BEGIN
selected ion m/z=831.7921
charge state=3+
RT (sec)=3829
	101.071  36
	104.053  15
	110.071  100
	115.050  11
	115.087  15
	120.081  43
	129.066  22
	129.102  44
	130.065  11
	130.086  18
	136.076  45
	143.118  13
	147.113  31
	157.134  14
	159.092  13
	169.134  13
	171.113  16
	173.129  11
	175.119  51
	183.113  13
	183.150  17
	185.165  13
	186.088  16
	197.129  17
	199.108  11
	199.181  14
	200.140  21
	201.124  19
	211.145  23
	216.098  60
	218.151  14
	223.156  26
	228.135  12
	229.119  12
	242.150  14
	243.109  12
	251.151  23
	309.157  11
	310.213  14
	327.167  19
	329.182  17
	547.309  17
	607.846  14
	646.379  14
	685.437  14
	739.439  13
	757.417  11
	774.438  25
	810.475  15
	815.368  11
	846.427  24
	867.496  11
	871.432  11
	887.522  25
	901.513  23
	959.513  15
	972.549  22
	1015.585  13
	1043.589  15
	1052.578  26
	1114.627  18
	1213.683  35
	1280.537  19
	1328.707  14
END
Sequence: IPLVTTGGAGGQIDPTQIQVTDLAK, probability 98%
Mods: none; Chemical formula: C109H185N29O37; Precursor mass error: +2.3 ppm; Bond coverage: 14 of 24
Interpreted peaks: [(147.113, "y1+"), (218.151, "y2+"), (547.309, "y5+"), (646.379, "y6+"), (774.438, "y7+"), (887.522, "y8+"), (1015.585, "y9+"), (1213.683, "y11+"), (1328.707, "y12+"), (211.145, "b2+"), (739.439, "b8+"), (810.475, "b9+"), (867.496, "b10+"), (1052.578, "b12+"), (129.102, "y1-H2O+"), (130.086, "y1-NH3+"), (200.140, "y2-H2O+"), (201.124, "y2-NH3+"), (757.417, "y7-NH3+"), (183.150, "a2+"), (186.088, "internal GGA"), (216.098, "internal TGG"), (243.109, "internal GGQ"), (309.157, "internal PTQ-H2O"), (310.213, "internal PLV"), (327.167, "internal PTQ"), (329.182, "internal QVT"), (101.071, "Q immonium")]

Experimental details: For digestion, trypsin was used. Which fragmentation method? HCD.